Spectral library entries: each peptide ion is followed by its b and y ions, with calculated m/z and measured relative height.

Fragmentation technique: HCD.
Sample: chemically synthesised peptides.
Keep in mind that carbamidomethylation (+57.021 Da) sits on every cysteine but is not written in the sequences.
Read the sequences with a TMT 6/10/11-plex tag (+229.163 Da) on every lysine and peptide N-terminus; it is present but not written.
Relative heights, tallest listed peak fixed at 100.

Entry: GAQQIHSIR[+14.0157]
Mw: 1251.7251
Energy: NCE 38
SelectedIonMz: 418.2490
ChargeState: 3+
peak_mz: [189.1346, 263.6584, 287.1917, 302.2187, 358.2288, 389.2507, 483.7776, 486.2874, 526.3096, 614.3459, 639.3937, 727.4300, 767.4523]
RelativeIntensity: [73, 29, 16, 11, 79, 79, 3, 100, 80, 69, 17, 8, 5]
label: ["y1", "y4^2", "b1", "y2", "b2", "y3", "y8^2", "b3", "y4", "b4", "y5", "b5", "y6"]

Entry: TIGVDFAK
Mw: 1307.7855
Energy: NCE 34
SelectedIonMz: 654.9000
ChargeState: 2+
peak_mz: [331.2179, 376.2757, 444.3019, 447.3128, 501.3234, 594.3813, 600.3918, 709.4082, 715.4188, 808.4766, 862.4872, 865.4981, 933.5243, 978.5822]
RelativeIntensity: [59, 45, 41, 23, 23, 100, 27, 41, 86, 14, 18, 68, 18, 41]
label: ["b1", "y1", "b2", "y2", "b3", "y3", "b4", "y4", "b5", "y5", "b6", "y6", "b7", "y7"]

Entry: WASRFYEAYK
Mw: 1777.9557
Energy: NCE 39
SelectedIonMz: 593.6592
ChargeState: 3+
peak_mz: [270.1732, 365.7135, 376.2757, 416.2495, 439.2477, 487.2866, 520.7794, 539.3391, 574.3187, 585.3007, 603.3295, 610.3762, 620.8193, 646.8455, 682.3640, 702.3509, 739.4188, 902.4821, 1049.5505]
RelativeIntensity: [5, 38, 100, 28, 5, 26, 5, 62, 26, 33, 5, 95, 13, 5, 31, 10, 44, 18, 10]
label: ["y2^2", "b4^2", "y1", "b1", "b5^2", "b2", "b6^2", "y2", "b3", "b7^2", "y7^2", "y3", "b8^2", "y8^2", "y9^2", "b9^2", "y4", "y5", "y6"]